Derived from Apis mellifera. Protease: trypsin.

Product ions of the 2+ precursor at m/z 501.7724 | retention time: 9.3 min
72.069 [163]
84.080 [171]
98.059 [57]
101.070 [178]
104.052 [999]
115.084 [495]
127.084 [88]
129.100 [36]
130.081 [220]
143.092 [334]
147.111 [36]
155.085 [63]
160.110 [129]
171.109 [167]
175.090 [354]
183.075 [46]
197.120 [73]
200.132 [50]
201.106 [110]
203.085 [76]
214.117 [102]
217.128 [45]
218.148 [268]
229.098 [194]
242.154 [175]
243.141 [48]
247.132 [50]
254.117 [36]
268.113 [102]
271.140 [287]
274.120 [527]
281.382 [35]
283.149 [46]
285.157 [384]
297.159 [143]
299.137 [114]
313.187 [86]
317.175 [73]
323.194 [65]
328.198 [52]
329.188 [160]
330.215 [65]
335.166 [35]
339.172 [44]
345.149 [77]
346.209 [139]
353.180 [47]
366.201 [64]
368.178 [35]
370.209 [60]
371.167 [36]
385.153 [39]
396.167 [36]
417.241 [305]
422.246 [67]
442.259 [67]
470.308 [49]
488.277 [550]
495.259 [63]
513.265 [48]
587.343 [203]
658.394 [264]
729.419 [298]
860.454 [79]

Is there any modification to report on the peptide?
No.

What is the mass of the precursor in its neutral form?
The neutral mass is 1001.530 Da, from (m/z − 1.00728) × 2.

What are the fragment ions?
- y1, 147.111
- y2, 218.148
- y3, 346.209
- y4, 417.241
- y5, 488.277
- y6, 587.343
- y8, 729.419
- y9, 860.454
- b3, 274.120
- b4, 345.149
- y1-18, 129.100
- y1-17, 130.081
- y3-18, 328.198
- a2, 115.084
- int. AV, 171.109
- int. AM-28, 175.090
- int. AM, 203.085
- int. AAQ, 271.140
- int. AAVA, 313.187
- int. VAAQ, 370.209
- imm(K-17), 84.080
- imm(Q), 101.070
- imm(M), 104.052

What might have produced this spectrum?
AAMAAVAAQAK [99%]

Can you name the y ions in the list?
y1, y2, y3, y4, y5, y6, y8 and y9.